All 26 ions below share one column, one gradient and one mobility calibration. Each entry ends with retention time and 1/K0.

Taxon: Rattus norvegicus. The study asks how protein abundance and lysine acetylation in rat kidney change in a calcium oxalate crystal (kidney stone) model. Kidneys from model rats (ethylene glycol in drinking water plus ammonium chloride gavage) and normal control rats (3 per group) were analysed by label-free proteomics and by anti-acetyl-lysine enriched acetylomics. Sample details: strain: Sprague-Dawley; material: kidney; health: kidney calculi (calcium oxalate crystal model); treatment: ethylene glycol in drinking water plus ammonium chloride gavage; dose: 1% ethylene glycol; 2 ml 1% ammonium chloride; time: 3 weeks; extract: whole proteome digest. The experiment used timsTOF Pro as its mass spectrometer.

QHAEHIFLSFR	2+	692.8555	37.8	1.049
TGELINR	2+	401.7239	12.8	0.779
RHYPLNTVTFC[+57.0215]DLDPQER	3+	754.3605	46.8	0.928
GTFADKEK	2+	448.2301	6.5	0.835
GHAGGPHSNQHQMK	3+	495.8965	4.1	0.799
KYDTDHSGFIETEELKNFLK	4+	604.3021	60.7	0.938
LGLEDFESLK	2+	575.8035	65.9	0.925
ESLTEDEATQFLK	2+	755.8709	53.7	1.054
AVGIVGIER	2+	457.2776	35.7	0.823
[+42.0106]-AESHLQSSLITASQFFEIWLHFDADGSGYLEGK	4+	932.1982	89.3	1.142
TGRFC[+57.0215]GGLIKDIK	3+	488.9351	28.0	0.814
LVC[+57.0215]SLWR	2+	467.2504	43.4	0.800
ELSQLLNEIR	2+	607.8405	67.6	0.953
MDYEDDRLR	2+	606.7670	17.1	0.948
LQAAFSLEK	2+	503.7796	39.7	0.857
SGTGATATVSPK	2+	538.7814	8.5	0.926
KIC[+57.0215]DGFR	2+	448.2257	11.1	0.817
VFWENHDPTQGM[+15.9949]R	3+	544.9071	28.7	0.812
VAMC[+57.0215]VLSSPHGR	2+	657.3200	24.2	0.990
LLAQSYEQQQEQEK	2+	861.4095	19.8	1.091
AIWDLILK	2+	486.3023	80.4	0.854
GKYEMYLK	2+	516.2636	21.5	0.894
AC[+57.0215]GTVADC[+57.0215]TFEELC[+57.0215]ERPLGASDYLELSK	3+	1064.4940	73.8	1.113
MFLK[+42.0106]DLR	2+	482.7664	52.1	0.852
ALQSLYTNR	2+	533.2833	25.2	0.914
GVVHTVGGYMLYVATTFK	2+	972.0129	78.1	1.227